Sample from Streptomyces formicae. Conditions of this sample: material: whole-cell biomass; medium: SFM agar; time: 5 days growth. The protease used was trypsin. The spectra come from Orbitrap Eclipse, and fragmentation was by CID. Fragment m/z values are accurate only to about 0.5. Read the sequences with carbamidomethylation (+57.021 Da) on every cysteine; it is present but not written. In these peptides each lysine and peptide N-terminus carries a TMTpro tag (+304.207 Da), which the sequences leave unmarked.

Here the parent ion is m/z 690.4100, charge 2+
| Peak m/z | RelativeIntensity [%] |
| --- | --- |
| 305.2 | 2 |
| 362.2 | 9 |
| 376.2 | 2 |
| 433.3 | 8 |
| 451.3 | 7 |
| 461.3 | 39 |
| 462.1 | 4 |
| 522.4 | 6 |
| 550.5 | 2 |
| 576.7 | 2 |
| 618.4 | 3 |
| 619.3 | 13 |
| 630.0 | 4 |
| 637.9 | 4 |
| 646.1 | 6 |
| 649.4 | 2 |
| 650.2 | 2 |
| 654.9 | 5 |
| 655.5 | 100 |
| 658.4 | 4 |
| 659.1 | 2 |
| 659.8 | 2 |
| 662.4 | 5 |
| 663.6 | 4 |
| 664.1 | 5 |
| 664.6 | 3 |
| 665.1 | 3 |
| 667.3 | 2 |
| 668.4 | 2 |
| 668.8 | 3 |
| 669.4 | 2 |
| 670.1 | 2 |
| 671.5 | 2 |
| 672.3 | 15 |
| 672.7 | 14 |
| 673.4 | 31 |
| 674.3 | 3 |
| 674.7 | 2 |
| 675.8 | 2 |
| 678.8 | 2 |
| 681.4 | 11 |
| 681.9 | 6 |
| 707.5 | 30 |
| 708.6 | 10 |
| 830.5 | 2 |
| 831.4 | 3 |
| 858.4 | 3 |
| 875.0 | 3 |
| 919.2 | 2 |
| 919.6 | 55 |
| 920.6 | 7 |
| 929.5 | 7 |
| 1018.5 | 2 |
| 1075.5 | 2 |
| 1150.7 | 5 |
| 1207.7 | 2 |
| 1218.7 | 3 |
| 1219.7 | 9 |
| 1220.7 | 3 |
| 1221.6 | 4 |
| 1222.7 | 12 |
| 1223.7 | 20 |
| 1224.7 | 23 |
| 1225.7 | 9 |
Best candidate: GVPDGQAK (confident, 99%)
Intensity explained: 58%
Cleavages seen: 5 of 7
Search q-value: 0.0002
Organism: Streptomyces formicae
Residues the ladder does not order: P3-D4, G5-Q6
Ions assigned: [(362.2, "b1"), (433.3, "a2 or y1-18"), (461.3, "b2"), (462.1, "b2+i"), (522.4, "y2"), (655.5, "b4-18"), (673.4, "b4"), (674.3, "b4+i"), (681.4, "prec-18(2+)"), (707.5, "y4"), (708.6, "y4+i"), (830.5, "a6"), (858.4, "b6"), (919.6, "y6"), (920.6, "y6+i"), (929.5, "b7"), (1018.5, "y7")]